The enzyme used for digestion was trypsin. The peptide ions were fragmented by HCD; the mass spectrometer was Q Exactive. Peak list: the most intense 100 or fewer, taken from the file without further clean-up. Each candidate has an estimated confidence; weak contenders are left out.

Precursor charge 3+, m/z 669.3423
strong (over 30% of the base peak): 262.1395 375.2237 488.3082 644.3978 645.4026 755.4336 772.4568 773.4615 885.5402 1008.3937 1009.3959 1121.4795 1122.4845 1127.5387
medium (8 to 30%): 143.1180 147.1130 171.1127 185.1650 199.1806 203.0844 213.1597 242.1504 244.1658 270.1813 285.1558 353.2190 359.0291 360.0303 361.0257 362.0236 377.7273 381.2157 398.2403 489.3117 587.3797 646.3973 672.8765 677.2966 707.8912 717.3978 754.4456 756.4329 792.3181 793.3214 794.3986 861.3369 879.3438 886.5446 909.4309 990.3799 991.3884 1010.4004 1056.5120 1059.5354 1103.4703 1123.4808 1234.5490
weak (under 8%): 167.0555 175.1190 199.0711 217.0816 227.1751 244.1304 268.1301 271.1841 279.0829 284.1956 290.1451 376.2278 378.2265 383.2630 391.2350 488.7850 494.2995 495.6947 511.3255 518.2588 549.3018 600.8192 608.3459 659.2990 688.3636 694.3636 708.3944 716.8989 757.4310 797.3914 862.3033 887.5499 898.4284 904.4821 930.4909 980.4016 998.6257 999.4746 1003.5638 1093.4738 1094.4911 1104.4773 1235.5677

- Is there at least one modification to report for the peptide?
  No reportable modification.

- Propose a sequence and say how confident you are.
  KTGGSMDDSELIQGVIIDK (secure)

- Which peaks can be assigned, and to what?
  147.1130 = y1, 185.1650 = int. VI-CO, 199.0711 = int. SE-H2O, 199.1806 = int. LI-CO, 213.1597 = int. VI, 217.0816 = int. SE, 227.1751 = int. LI, 242.1504 = int. IQ, 244.1304 = y2-H2O, 262.1395 = y2, 270.1813 = int. GVI, 271.1841 = int. GVI iso1, 285.1558 = int. QGV, 375.2237 = y3, 376.2278 = y3 iso1, 377.7273 = y7-H2O^2, 378.2265 = y7-H2O^2 iso1, 383.2630 = int. GVII, 398.2403 = int. IQGV, 488.3082 = y4, 489.3117 = y4 iso1, 495.6947 = b10-H2O^2, 587.3797 = y5, 644.3978 = y6, 645.4026 = y6 iso1, 677.2966 = b7, 754.4456 = y7-H2O, 755.4336 = y7-NH3, 756.4329 = y7-NH3 iso1, 757.4310 = y7-NH3 iso2, 772.4568 = y7, 773.4615 = y7 iso1, 792.3181 = b8, 793.3214 = b8 iso1, 861.3369 = b9-H2O, 879.3438 = b9, 885.5402 = y8, 886.5446 = y8 iso1, 887.5499 = y8 iso2, 980.4016 = a10, 990.3799 = b10-H2O, 991.3884 = b10-H2O iso1, 998.6257 = y9, 1008.3937 = b10, 1009.3959 = b10 iso1, 1010.4004 = b10 iso2, 1103.4703 = b11-H2O, 1104.4773 = b11-H2O iso1, 1121.4795 = b11, 1122.4845 = b11 iso1, 1123.4808 = b11 iso2

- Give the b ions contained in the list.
  b7, b8, b9, b10 and b11.

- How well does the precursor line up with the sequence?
  Calculated m/z 669.3419 implies an error of +0.6 ppm.

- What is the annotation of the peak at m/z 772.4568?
  m/z 772.4568: y7, the last 7 residues (QGVIIDK), charge 1+.

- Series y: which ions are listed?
  y1, y2, y3, y4, y5, y6, y7, y8 and y9.